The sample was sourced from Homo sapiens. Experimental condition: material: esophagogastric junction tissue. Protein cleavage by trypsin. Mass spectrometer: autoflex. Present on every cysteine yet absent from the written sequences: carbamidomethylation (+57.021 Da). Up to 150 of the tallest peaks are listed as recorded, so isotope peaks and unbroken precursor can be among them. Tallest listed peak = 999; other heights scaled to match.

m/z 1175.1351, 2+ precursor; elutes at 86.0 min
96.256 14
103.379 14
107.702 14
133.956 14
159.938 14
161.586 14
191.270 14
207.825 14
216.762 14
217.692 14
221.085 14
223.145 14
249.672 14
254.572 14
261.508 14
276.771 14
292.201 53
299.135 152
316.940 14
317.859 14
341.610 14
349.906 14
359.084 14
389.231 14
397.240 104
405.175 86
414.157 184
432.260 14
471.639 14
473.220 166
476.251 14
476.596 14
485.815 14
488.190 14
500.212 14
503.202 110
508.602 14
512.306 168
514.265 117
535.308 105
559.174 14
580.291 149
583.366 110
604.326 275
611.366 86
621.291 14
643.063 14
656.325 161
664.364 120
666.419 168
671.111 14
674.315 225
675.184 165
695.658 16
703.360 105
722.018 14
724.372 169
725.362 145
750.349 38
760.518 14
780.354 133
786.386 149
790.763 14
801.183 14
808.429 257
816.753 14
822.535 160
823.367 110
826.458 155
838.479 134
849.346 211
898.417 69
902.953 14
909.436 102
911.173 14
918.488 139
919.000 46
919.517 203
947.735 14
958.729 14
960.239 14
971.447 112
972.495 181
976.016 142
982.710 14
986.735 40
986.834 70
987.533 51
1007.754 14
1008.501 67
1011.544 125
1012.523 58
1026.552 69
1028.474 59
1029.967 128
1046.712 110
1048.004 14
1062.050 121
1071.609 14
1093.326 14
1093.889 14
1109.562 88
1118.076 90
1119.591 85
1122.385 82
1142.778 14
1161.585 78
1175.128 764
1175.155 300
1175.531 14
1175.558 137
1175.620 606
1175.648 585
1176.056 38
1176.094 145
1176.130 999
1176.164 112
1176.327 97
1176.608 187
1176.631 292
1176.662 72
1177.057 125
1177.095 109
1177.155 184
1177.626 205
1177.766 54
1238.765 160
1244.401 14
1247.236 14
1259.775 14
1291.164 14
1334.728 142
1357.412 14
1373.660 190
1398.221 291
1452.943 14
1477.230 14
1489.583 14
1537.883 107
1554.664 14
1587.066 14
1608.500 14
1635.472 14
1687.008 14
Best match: LWVDPNSPVLLEDPVLCALAK
Confidence: strong
Chemical formula: C108H173N25O31S
Mass error: +4.5 ppm
Share of listed intensity explained: 12%
Backbone bonds with an ion: 6 of 20
From protein: Aldo-keto reductase family 1 member C4 (AKR1C4, P17516)
Position in protein: 226-246
Order not shown by the fragments: L1-V3, P5-N6, L10-K21
Matched peaks: 1175.128 precursor(2+); 725.362 b(6); 976.016 y(18)(2+); 918.488 y(17)(2+); 514.265 b(4); 1537.883 y(14); 909.436 b(8); 1109.562 y(20)-H2O(2+); 1008.501 b(9)